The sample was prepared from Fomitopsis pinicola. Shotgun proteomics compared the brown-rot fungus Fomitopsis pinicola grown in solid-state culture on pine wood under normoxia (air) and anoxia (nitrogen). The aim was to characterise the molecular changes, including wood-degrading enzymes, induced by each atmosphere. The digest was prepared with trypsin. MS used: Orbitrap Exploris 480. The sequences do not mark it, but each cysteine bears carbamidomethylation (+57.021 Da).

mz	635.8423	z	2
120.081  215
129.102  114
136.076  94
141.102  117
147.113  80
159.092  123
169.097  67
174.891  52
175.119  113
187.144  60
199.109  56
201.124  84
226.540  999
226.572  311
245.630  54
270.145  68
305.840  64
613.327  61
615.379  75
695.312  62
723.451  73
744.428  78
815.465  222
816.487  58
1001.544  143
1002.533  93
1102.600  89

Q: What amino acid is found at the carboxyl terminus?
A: R, that is, arginine.

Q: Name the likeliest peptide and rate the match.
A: APTWAEVEVLR (high)

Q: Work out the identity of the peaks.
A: 815.465 [y7] | 1001.544 [y8] | 159.092 [immonium W] | 141.102 [a2] | 175.119 [y1] | 1102.600 [y9] | 744.428 [y6] | 615.379 [y5] | 270.145 [b3] | 169.097 [b2]

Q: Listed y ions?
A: y1, y5, y6, y7, y8 and y9.

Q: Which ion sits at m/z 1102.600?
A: You are looking at y9 at m/z 1102.600, which corresponds to the last 9 residues (TWAEVEVLR), charge 1+.